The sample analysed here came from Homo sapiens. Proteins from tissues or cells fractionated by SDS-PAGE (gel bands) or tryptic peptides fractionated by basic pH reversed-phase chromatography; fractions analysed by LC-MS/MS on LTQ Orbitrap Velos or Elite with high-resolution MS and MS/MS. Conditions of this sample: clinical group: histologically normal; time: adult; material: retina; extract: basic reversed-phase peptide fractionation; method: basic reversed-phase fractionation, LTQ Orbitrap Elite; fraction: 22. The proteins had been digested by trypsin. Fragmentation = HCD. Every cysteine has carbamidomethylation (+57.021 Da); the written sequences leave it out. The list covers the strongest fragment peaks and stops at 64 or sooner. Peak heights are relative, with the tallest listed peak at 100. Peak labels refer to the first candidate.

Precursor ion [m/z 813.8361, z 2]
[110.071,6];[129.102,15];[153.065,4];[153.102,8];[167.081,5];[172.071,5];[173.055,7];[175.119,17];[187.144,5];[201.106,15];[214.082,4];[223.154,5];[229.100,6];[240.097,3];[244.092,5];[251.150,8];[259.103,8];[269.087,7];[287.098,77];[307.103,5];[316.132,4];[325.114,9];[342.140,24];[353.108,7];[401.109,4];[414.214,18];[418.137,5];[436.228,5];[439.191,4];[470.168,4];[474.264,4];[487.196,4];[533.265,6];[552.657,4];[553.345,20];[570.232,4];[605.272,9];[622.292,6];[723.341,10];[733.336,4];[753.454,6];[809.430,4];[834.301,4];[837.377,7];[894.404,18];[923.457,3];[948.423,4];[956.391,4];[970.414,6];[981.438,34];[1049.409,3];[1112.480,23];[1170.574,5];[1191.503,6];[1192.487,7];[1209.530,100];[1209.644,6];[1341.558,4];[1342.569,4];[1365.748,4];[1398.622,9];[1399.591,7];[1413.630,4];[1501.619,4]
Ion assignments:
- 175.119: y1 +R
- 436.228: y3 +NF
- 622.292: y5 +GE
- 723.341: y6 +T
- 837.377: y7 +N
- 894.404: y8 +G
- 981.438: y9 +S
- 1112.480: y10 +M
- 1209.530: y11 +P
- 605.272: y11^2+
- 173.055: b2 +N(deam)G
- 287.098: b3 +N
- 418.137: b4 +M
- 439.191: y8-NH3^2+
- 269.087: b3-H2O
- 401.109: b4-NH3
- 259.103: a3
- 172.071: internal GN
- 201.106: internal MP-CO
- 229.100: internal MP
- 244.092: internal EN
- 316.132: internal PMS
- 487.196: internal PMSGN
Best match: N(deam)GNMPMSGNTGENFR 85%; or NGN(deam)MPMSGNTGENFR 15%
Positional isomers that this scan does not fully resolve.
Modifications: deamidation on N1; Calculated monoisotopic mass: 1625.6562 Da; Mass error: +0.9 ppm; Explained intensity: 59%; Backbone bonds with an ion: 11 of 14; From protein: Tudor domain-containing protein 7 (TDRD7, Q8NHU6); Protein's organism: Homo sapiens